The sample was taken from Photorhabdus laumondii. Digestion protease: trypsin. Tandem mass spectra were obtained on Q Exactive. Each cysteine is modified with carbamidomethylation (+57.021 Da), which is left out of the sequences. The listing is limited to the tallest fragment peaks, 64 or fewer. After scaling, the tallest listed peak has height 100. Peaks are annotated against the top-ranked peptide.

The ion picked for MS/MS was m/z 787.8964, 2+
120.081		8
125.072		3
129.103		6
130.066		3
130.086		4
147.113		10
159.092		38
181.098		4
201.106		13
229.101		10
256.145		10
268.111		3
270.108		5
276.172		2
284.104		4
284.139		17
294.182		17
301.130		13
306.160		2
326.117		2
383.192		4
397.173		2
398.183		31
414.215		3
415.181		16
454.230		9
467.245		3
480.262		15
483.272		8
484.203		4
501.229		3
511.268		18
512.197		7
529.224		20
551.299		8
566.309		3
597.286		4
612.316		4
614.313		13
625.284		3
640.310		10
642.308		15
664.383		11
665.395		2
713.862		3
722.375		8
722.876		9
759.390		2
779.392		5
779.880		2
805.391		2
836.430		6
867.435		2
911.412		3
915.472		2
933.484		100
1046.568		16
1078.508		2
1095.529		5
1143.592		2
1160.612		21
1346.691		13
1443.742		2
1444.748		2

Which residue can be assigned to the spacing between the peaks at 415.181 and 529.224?
Subtraction gives 114.043, which matches the residue mass of asparagine (N) (114.043).

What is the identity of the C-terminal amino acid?
Lysine, K.

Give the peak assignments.
147.113 = y1; 294.182 = y2; 480.262 = y3; 551.299 = y4; 664.383 = y5; 836.430 = y7; 933.484 = y8; 467.245 = y8(2+); 1046.568 = y9; 1160.612 = y10; 1346.691 = y11; 1443.742 = y12; 722.375 = y12(2+); 229.101 = b2; 415.181 = b3; 529.224 = b4; 642.308 = b5; 911.412 = b8; 1095.529 = b10; 129.103 = y1-H2O; 130.086 = y1-NH3; 276.172 = y2-H2O; 915.472 = y8-H2O; 1143.592 = y10-NH3; 713.862 = y12-NH3(2+); 397.173 = b3-H2O; 512.197 = b4-NH3; 625.284 = b5-NH3; 1078.508 = b10-NH3; 201.106 = a2; 501.229 = a4; 614.313 = a5; 256.145 = int PW-CO; 270.108 = int PGD; 284.139 = int PW; 301.130 = int WN; 383.192 = int LPGD; 398.183 = int PWN; 414.215 = int WNL; 454.230 = int PGDLA; 511.268 = int PWNL; 640.310 = int PGDLAW; 120.081 = immonium F; 159.092 = immonium W; 665.395 = y5 13C; 722.876 = y12(2+) 13C; 1444.748 = y12 13C

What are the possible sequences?
MPWNLPGDLAWFK
Estimated confidence: 99%
Other contenders: none in contention

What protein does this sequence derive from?
Dihydrofolate reductase (folA, A0A6L9JKV8), residues 21 to 33.

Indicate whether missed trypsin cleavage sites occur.
Missed cleavages: none.

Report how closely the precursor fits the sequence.
Theoretical m/z 787.8949; mass error +2.0 ppm.

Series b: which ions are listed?
b2, b3, b4, b5, b8 and b10.